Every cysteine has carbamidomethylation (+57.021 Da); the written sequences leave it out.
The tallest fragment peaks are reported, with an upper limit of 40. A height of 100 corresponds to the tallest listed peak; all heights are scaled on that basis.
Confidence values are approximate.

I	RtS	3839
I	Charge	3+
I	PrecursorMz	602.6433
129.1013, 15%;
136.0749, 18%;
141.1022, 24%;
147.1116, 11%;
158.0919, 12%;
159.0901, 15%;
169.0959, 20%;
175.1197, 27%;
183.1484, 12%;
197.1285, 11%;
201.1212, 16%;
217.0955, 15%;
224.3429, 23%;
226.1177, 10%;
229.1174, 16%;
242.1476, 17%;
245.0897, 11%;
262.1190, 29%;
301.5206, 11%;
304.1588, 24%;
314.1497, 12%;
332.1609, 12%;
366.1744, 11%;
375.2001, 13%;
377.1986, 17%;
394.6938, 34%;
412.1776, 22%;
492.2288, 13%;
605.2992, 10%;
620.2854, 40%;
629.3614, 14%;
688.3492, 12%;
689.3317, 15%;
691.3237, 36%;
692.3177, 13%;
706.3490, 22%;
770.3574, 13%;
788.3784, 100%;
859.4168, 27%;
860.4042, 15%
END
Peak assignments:
y1: 147.11
y3: 377.20
y4: 492.23
y6: 620.29
y7: 691.32
y8: 788.38
y8 2+: 394.69
y9: 859.42
b2: 262.12
b3: 375.20
b6: 706.35
y1-H2O: 129.10
y8-H2O: 770.36
b2-NH3: 245.09
b6-H2O: 688.35
b6-NH3: 689.33
int(AP-CO): 141.10
int(AP): 169.10
int(LS): 201.12
int(PAG): 226.12
int(LQ): 242.15
int(LSM-H2O): 314.15
int(LSM): 332.16
Call: FNLSMLLQAPAGADTEK
Conf.: very high
Bond coverage: 10 of 16

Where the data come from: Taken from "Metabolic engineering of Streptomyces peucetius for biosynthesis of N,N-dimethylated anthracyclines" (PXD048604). The material is from Streptomyces peucetius subsp. caesius. Proteins were subjected to digestion with trypsin. Acquired on Q Exactive HF with HCD.